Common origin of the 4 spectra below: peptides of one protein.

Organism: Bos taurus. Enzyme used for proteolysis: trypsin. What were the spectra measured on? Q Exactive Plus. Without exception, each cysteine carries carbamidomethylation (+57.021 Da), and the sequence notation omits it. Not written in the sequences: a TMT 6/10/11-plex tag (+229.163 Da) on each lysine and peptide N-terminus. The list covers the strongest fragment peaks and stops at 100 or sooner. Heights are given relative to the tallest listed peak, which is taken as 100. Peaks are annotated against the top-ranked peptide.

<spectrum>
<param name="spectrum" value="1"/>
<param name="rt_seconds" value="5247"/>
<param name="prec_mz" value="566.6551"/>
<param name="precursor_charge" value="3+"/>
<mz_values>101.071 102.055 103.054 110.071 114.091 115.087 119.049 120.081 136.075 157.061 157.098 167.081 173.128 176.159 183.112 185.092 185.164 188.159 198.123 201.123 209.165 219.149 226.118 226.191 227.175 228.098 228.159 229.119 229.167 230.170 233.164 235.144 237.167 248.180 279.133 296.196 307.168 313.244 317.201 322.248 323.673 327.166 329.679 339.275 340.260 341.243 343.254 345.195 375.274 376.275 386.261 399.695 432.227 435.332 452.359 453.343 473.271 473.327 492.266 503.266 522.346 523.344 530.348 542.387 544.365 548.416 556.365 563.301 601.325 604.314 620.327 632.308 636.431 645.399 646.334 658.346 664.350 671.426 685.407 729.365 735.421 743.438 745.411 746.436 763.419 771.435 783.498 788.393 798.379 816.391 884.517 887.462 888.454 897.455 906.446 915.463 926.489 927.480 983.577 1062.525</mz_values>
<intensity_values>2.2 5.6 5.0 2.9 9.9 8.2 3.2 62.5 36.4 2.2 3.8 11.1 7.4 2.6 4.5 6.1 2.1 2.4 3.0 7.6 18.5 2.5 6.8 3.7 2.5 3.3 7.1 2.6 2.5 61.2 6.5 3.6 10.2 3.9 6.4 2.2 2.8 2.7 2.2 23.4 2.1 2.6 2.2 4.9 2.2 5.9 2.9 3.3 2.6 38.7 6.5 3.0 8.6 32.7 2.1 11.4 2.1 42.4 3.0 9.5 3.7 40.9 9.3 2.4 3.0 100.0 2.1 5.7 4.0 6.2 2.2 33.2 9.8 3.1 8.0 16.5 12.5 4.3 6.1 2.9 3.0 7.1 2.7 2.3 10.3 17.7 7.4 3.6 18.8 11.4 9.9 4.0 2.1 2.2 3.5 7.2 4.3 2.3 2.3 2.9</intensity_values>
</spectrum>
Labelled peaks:
102.055 → immonium E
120.081 → immonium F
230.170 → intact tag
317.201 → b1
376.275 → y1
432.227 → b2
503.266 → b3
523.344 → y2
604.314 → a4
632.308 → b4
636.431 → y3
729.365 → b5
783.498 → y4
788.393 → a6
798.379 → b6-H2O
816.391 → b6
887.462 → a7
897.455 → b7-H2O
915.463 → b7
1062.525 → b8
Peptide: SDAEPSVFLFK (prob. 99%)

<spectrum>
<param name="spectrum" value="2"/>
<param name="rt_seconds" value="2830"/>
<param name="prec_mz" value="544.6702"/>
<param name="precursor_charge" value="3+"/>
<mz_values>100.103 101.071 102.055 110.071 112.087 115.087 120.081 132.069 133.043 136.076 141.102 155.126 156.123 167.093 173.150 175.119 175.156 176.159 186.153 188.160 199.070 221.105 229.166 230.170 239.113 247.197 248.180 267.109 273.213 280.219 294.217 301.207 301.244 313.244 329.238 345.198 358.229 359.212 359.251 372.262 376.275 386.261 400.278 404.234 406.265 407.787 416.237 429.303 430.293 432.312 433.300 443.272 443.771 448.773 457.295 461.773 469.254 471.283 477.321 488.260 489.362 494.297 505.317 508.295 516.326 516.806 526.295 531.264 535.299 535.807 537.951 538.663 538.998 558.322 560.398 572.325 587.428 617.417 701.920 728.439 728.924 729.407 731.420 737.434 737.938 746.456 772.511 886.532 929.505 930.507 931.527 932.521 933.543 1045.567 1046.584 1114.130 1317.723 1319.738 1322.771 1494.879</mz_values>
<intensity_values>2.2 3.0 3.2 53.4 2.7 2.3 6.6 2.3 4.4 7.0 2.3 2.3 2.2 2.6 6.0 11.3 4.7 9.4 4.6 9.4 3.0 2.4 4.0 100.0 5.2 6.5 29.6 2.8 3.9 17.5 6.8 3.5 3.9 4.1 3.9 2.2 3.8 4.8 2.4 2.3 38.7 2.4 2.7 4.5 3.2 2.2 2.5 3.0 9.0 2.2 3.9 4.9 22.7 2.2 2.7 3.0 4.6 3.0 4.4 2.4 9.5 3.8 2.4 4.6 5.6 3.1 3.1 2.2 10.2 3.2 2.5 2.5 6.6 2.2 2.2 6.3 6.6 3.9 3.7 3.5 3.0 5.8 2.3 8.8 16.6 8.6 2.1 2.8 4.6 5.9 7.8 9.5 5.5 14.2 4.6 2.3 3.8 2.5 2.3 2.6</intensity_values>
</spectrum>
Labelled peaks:
101.071 → immonium Q
102.055 → immonium E
230.170 → intact tag
294.217 → b1++
359.251 → y1-NH3
376.275 → y1
386.261 → b3++
443.771 → b4++
489.362 → y2
508.295 → b5++
538.663 → prec-H2O+++
538.998 → prec-NH3+++
572.325 → b6++
587.428 → b1
617.417 → y3
728.439 → y4-H2O
746.456 → y4
886.532 → b4
930.507 → y6-H2O
1045.567 → y7
Peptide: KPSDEQLK (prob. 99%)

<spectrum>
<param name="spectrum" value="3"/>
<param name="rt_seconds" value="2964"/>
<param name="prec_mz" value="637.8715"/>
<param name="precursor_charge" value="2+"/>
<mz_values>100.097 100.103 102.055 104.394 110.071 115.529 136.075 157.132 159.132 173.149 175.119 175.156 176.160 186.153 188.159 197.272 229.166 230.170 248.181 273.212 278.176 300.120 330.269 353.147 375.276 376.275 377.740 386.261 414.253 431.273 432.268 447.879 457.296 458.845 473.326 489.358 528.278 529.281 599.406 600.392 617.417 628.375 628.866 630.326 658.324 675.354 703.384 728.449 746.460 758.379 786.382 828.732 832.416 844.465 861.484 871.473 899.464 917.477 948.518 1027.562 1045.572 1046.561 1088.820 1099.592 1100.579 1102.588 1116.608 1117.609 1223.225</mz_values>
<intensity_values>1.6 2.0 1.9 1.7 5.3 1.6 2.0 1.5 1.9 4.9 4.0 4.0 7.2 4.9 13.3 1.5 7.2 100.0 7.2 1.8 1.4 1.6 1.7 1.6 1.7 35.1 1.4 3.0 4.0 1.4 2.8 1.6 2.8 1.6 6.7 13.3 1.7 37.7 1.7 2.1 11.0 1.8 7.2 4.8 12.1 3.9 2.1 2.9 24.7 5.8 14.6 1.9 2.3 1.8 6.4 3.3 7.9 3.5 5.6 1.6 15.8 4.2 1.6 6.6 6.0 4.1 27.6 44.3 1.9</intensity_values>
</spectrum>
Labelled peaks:
102.055 → immonium E
230.170 → intact tag
376.275 → y1
386.261 → a2
414.253 → b2
489.358 → y2
529.281 → b3
599.406 → y3-H2O
600.392 → y3-NH3
617.417 → y3
628.866 → prec-H2O++
630.326 → a4
658.324 → b4
728.449 → y4-H2O
746.460 → y4
786.382 → b5
844.465 → y5-NH3
861.484 → y5
871.473 → a6
899.464 → b6
948.518 → y6
Peptide: PSDEQLK (prob. 99%)

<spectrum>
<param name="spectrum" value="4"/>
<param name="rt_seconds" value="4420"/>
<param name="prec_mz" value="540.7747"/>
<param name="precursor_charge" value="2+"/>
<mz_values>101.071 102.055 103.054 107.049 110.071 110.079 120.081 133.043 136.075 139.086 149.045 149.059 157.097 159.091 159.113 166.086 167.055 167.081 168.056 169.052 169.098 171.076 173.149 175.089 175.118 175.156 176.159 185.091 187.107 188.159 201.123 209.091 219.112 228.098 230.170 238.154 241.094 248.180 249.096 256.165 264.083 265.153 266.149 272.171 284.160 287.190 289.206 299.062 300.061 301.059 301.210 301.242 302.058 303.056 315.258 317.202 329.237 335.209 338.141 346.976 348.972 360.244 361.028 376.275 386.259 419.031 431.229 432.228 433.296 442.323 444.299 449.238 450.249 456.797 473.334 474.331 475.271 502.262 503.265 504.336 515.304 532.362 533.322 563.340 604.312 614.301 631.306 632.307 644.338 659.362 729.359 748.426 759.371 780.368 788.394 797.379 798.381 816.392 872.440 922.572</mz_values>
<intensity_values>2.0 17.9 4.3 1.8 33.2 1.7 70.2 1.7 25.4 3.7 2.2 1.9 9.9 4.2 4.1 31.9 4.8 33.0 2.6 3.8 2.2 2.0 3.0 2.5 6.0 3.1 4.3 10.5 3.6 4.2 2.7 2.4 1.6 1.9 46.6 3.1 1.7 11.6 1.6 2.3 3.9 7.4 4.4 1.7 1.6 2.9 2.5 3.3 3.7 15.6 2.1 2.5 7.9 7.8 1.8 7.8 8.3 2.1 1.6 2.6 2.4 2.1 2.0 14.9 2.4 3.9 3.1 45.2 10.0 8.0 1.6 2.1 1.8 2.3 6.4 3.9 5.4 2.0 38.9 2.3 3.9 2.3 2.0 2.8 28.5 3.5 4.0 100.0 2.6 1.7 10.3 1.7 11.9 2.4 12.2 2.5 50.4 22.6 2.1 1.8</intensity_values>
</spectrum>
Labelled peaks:
102.055 → immonium E
120.081 → immonium F
157.097 → PS-CO internal
159.113 → SV-CO internal
166.086 → y1
167.081 → PS-H2O internal
169.098 → SV-H2O internal
185.091 → PS internal
187.107 → SV internal
230.170 → intact tag
265.153 → y2
266.149 → PSV-H2O internal
284.160 → PSV internal
289.206 → a1
317.202 → b1
431.229 → y4-H2O
432.228 → b2
449.238 → y4
475.271 → a3
503.265 → b3
604.312 → a4
614.301 → b4-H2O
631.306 → y6-H2O
632.307 → b4
729.359 → b5
788.394 → a6
798.381 → b6-H2O
816.392 → b6
Peptide: SDAEPSVF (prob. 99%)

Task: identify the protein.
IGK protein (IGK, Q05B55).

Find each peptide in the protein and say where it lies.
SDAEPSVF (134-141), SDAEPSVFLFK (134-144), KPSDEQLK (144-151), PSDEQLK (145-151).

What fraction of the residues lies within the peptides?
Out of 240 residues, 18; that is 8%.